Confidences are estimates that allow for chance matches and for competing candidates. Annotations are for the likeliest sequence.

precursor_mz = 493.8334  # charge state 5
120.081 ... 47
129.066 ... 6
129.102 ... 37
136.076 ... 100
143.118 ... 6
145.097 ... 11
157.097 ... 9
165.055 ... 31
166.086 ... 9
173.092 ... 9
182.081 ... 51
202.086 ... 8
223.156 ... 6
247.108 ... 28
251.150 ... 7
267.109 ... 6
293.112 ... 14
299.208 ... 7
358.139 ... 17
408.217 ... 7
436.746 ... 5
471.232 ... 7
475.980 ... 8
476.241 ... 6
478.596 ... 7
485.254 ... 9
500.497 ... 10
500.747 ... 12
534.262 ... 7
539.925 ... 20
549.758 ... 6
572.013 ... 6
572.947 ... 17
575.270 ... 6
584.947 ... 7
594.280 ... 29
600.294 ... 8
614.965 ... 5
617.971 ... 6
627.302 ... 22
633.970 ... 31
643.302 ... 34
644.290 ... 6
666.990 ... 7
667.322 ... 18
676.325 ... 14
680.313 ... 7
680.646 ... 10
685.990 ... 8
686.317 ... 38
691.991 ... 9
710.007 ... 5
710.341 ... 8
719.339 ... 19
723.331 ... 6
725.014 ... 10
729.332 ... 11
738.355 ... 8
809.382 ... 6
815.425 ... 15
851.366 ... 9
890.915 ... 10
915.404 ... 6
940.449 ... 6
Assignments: imm(Y) 136.076 | y1 182.081 | imm(F) 120.081 | a2 129.102 | b16(3+) 627.302 | b18(3+) 719.339 | b15(3+) 572.947 | b17(3+) 676.325 | y2-NH3 293.112 | b2 157.097 | int(GIK) 299.208 | b16(2+) 940.449
Candidate: VGGIKEDTEEHHLRDYFEQY
Match confidence: 0.90
Mods: none | Monoisotopic mass: 2464.1295 Da | Mass error: +0.4 ppm | Matched intensity: 37% | Backbone bonds with an ion: 6 of 19 | Neutral mass: 2464.131 Da | Order not fixed by the main ion series: V1-G2, G3-D15

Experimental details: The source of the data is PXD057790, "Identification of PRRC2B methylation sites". Species of origin: Homo sapiens. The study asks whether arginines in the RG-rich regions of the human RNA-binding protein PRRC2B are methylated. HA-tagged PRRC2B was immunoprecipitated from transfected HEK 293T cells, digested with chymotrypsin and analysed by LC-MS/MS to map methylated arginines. Recorded for this sample: strain: HEK 293T; extract: chymotrypsin digest. Proteolysis: chymotrypsin. Peptides were fragmented with HCD and the spectra were recorded on Q Exactive.